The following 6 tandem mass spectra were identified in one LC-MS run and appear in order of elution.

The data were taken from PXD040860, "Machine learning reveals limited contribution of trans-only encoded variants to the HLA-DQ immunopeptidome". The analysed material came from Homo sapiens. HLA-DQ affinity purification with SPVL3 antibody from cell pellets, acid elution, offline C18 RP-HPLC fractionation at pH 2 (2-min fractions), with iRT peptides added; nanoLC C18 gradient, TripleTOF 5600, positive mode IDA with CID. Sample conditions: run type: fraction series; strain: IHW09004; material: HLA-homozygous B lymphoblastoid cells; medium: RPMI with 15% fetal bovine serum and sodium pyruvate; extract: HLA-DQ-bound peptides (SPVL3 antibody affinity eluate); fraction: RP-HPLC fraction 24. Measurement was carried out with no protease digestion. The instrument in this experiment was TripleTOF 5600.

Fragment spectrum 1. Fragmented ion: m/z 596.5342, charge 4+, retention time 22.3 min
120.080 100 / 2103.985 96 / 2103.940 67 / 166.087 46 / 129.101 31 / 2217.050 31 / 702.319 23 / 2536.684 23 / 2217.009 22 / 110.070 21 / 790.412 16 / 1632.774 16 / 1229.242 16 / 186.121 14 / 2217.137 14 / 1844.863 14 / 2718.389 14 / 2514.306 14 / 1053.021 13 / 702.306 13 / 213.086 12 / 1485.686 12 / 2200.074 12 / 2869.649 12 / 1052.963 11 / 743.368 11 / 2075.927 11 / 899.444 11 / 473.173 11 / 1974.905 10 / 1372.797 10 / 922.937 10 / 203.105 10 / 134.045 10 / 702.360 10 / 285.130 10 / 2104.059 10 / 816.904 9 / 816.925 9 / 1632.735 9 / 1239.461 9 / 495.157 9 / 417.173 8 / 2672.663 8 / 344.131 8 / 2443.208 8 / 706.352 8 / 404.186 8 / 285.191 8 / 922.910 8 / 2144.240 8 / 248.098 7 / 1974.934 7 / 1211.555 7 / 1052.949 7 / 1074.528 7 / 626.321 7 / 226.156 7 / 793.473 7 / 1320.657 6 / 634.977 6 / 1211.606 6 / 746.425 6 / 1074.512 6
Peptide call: (pyro)-QPIQPKDFHHHHFPDMEIF
Reliability: 90%
Next best: none
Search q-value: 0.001
Matched peaks:
110.070	H immonium
120.080	F immonium
166.087	y1
344.131	internal PDM
473.173	internal PDME
702.319	b17³⁺
743.368	b12²⁺
790.412	b7
816.904	b13²⁺
922.937	b15²⁺
1052.963	b17²⁺
1074.528	b9
1211.606	b10
1485.686	b12
1632.774	b13
1844.863	b15
2200.074	b18-H2O

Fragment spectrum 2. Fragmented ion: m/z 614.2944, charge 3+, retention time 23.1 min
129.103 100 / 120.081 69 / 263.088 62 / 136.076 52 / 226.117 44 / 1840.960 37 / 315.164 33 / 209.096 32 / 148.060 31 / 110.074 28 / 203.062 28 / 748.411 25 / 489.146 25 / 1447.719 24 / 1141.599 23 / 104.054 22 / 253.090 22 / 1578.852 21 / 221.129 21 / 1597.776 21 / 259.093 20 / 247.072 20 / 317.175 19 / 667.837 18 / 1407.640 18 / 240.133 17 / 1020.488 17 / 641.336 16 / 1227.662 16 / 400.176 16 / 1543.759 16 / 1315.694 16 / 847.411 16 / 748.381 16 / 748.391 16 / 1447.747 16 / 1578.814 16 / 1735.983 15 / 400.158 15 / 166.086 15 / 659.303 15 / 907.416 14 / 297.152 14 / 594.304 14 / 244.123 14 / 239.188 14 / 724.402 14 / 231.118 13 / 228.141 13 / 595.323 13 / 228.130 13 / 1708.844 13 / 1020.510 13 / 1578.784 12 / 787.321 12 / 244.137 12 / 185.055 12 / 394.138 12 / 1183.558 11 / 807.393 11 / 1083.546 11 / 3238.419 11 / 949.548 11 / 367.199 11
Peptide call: DKALTFMKDHFLMDE
Reliability: 99%
Next best: none
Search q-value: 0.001
Matched peaks:
104.054	M immonium
110.074	H immonium
120.081	F immonium
148.060	y1
226.117	b2-H2O
244.123	b2
263.088	y2
297.152	b3-H2O
315.164	b3
394.138	y3
400.158	internal DHF
594.304	b10²⁺
659.303	b11-NH3²⁺
667.837	b11²⁺
724.402	b12²⁺
807.393	b7
847.411	b14²⁺
1447.747	b12
1578.784	b13
1597.776	y13
1708.844	y14-NH3

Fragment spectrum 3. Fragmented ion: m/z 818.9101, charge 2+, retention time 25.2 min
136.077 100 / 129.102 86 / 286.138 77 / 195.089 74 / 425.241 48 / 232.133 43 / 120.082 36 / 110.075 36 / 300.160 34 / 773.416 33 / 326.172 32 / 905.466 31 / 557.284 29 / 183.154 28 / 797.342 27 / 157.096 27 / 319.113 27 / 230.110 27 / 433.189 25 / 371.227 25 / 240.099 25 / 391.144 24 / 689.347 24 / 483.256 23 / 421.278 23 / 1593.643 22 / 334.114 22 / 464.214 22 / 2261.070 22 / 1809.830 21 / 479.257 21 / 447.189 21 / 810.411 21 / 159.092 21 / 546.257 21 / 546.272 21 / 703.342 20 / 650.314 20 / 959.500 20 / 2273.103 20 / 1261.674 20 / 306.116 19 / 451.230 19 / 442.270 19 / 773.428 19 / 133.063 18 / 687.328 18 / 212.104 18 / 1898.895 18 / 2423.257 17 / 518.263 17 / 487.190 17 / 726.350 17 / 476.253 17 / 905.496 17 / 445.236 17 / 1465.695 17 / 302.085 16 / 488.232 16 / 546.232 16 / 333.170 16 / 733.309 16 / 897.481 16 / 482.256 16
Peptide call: VGEIM(ox)WGYKDPLVN
Reliability: 99%
Next best: none
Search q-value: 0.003
Matched peaks:
129.102	a2
133.063	y1
136.077	Y immonium
157.096	b2
159.092	W immonium
232.133	y2
286.138	b3
326.172	internal DPL
391.144	internal M(ox)WG
425.241	y4-NH3
442.270	y4
447.189	internal GEIM(ox)
464.214	internal GYKD
482.256	b5-CH4SO
518.263	a5
546.257	b5
546.272	y9²⁺
557.284	y5
703.342	b12²⁺
810.411	p-NH3²⁺
905.466	y8

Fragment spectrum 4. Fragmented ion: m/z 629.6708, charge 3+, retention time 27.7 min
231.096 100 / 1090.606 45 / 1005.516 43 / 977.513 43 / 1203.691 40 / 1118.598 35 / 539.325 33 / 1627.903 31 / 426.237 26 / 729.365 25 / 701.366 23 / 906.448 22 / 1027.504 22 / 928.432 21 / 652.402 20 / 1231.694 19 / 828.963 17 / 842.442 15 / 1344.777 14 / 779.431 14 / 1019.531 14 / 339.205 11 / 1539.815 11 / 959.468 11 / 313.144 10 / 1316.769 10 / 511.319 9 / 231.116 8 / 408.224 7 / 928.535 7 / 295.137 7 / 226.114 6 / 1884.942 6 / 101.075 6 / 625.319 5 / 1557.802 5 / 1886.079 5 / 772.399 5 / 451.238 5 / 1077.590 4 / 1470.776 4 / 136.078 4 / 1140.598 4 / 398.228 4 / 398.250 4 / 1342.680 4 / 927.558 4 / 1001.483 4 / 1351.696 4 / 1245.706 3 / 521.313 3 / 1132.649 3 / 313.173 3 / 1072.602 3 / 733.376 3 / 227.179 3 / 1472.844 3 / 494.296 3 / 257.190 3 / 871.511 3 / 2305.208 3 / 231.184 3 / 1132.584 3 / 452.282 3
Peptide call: SPQLLIYLGSNRASGVPD
Reliability: 99%
Next best: none
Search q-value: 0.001
Matched peaks:
136.078	Y immonium
231.096	y2
295.137	b3-H2O
313.144	b3
339.205	internal PQL
408.224	b4-H2O
426.237	b4
452.282	internal PQLL
511.319	a5
521.313	b5-H2O
539.325	b5
652.402	b6
701.366	y7
779.431	b15²⁺
828.963	b16²⁺
928.535	b8
959.468	y10
1072.602	b10
1539.815	b15-H2O
1557.802	b15

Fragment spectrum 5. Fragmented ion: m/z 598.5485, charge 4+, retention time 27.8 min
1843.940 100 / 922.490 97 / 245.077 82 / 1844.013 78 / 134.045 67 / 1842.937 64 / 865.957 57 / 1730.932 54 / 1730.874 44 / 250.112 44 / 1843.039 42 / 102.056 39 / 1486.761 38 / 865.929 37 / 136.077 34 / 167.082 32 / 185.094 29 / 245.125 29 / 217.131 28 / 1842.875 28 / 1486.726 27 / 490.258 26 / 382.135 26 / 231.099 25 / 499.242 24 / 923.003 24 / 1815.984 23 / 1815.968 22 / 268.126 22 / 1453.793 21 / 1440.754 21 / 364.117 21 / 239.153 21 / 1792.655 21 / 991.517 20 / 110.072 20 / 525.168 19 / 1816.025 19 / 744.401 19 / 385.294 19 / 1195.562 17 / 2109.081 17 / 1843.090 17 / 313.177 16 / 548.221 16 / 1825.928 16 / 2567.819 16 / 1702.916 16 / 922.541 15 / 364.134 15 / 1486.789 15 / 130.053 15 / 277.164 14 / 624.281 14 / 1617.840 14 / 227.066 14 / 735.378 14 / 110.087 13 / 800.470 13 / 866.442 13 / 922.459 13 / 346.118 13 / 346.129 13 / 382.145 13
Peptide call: EDHLFRKFHYLPFLPSTED
Reliability: 90%
Next best: none
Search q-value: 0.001
Matched peaks:
102.056	a1
110.072	H immonium
134.045	y1
136.077	Y immonium
167.082	internal PS-H2O
185.094	internal PS
217.131	internal PF-CO
227.066	b2-H2O
231.099	internal TE
245.077	b2
245.125	internal PF
346.129	y3-H2O
364.117	b3-H2O
364.134	y3
382.135	b3
548.221	y5
624.281	b5-H2O
735.378	b11-NH3²⁺
865.957	b13²⁺
866.442	y14-H2O²⁺
922.490	b14²⁺
923.003	b14²⁺ 13C
1486.761	b11
1730.874	b13
1815.968	a14
1825.928	b14-H2O
1843.940	b14

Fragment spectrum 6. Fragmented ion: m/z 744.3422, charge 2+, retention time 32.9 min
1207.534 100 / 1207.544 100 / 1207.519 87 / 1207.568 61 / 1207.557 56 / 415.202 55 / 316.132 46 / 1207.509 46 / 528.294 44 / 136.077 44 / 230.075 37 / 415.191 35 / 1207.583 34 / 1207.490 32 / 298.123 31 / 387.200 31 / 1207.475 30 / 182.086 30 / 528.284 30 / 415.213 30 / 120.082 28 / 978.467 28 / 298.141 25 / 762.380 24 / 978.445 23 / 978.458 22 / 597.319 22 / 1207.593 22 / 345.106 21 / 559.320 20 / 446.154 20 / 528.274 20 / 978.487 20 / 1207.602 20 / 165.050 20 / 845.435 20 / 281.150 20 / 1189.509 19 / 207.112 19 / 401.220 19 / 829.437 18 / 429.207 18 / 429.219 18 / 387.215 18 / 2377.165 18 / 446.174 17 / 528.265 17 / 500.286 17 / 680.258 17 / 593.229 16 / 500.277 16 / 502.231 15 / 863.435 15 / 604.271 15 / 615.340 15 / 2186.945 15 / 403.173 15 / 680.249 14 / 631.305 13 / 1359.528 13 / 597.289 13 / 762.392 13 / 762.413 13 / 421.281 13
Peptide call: IPSMVSFTDNDVY
Reliability: 99%
Next best: none
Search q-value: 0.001
Matched peaks:
120.082	F immonium
136.077	Y immonium
182.086	y1
281.150	y2
298.123	internal PSM-H2O
316.132	internal PSM
345.106	internal DND
401.220	a4
415.202	internal PSMV
429.219	b4
446.154	internal TDND
500.286	a5
502.231	internal PSMVS
528.284	b5
597.319	b6-H2O
762.380	b7
845.435	b8-H2O
863.435	b8
978.458	b9
1189.509	b11-H2O
1207.534	b11